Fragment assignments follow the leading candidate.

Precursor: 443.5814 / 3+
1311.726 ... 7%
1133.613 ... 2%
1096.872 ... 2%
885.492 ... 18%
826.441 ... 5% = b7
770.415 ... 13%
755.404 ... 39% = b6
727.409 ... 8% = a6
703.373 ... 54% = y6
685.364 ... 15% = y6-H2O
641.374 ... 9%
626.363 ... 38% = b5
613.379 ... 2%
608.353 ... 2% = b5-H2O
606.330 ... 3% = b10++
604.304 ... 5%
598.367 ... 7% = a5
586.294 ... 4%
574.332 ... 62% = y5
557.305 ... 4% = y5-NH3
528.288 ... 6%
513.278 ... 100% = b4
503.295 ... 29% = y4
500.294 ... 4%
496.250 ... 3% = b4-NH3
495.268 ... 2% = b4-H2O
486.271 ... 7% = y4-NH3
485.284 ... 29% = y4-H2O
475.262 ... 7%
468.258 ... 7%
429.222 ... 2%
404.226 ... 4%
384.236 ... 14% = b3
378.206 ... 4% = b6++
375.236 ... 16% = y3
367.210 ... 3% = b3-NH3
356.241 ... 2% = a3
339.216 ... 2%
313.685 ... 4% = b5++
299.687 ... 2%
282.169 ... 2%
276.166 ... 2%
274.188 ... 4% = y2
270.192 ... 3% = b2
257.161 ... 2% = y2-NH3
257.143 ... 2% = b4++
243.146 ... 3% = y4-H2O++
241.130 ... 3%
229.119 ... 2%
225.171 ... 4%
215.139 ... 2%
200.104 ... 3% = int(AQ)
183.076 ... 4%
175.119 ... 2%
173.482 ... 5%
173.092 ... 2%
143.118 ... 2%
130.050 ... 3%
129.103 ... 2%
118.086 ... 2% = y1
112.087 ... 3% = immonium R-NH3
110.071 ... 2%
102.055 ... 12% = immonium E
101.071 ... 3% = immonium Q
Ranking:
#1 RLNELEAQTRV: 0.99
Modified residues: none
Formula: C55H97N19O19
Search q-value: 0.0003
Measured neutral mass: 1327.722 Da
Order not shown by the fragments: R1-L2

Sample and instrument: Sample: Homo sapiens. The sample: run type: fraction series; strain: SK-N-MC expressing HLA-A*02:01; material: cells; health: Ewing sarcoma; treatment: untreated; extract: HLA class I peptides (bb7.2 immunoprecipitation); fraction: 6. A protease was not used on the sample before the peptides were measured. The peptides were measured on Orbitrap Fusion.